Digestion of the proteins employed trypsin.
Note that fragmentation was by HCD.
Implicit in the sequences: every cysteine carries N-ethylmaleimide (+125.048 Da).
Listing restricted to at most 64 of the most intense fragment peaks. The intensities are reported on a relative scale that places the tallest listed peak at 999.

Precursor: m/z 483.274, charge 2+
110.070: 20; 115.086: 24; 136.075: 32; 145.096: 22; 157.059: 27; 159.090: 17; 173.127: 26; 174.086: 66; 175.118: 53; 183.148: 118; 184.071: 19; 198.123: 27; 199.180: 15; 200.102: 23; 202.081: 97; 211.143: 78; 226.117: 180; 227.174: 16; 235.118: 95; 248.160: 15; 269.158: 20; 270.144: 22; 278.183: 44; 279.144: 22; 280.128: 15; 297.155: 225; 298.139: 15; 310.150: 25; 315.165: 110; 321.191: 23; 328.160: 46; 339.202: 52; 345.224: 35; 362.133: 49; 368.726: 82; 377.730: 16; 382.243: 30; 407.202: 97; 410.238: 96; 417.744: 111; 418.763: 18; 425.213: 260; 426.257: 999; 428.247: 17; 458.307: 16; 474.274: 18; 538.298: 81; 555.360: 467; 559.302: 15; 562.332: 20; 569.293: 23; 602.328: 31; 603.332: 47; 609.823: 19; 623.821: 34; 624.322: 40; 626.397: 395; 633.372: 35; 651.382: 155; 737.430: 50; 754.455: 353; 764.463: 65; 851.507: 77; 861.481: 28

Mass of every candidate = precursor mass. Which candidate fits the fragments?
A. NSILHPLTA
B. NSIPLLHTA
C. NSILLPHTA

Answer: C, NSILLPHTA. The b and y ion matches total 8 for A, 7 for B and 10 for C.

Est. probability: 99%
Identified fragments: 110.070 -> imm H | 174.086 -> a2 | 183.148 -> internal-LP-CO | 184.071 -> b2-H2O | 199.180 -> internal-IL-CO | 202.081 -> b2 | 211.143 -> internal-LP | 227.174 -> internal-IL | 235.118 -> internal-PH | 297.155 -> b3-H2O | 298.139 -> b3-NH3 | 310.150 -> y3-H2O | 315.165 -> b3 | 328.160 -> y3 | 407.202 -> y4-H2O | 410.238 -> b4-H2O | 425.213 -> y4 | 426.257 -> y8^2 | 428.247 -> b4 | 474.274 -> p-H2O^2 | 538.298 -> y5 | 633.372 -> y6-H2O | 651.382 -> y6 | 764.463 -> y7 | 851.507 -> y8